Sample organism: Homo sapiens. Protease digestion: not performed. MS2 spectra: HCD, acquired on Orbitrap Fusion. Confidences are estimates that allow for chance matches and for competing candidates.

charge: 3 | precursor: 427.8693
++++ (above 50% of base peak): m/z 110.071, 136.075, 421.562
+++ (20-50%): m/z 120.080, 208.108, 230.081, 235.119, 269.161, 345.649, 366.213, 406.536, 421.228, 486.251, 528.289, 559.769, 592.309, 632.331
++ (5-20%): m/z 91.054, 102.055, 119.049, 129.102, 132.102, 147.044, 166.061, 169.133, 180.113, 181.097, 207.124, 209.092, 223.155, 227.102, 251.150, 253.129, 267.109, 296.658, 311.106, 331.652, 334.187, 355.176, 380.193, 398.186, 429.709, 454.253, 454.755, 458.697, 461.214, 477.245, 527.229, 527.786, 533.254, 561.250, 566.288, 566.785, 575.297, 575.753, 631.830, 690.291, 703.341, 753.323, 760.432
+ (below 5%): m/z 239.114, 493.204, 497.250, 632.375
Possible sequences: {"YM(ox)IHEPEPHI": "99%"}
Modified residues: oxidation on M2 | Chemical formula: C58H84N14O17S | Calculated mass: 1280.5860 Da | Share of listed intensity explained: 49% | Bonds covered: 8 of 9 | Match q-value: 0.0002
Annotated peaks: 132.102: y1, 269.161: y2, 366.213: y3, 592.309: y5, 296.658: y5++, 429.709: y7++, 486.251: y8++, 559.769: y9++, 311.106: b2, 561.250: b4, 690.291: b5, 345.649: b5++, 458.697: b7++, 575.753: b9++, 251.150: y2-H2O, 477.245: y4-H2O, 703.341: y6-H2O, 497.250: b4-CH4SO, 533.254: a4, 406.536: p-CH4SO+++, 380.193: internal-IHE, 398.186: internal-M(ox)IH, 461.214: internal-PEPH, 493.204: internal-HEPE, 527.229: internal-M(ox)IHE, 102.055: immonium E, 110.071: immonium H, 136.075: immonium Y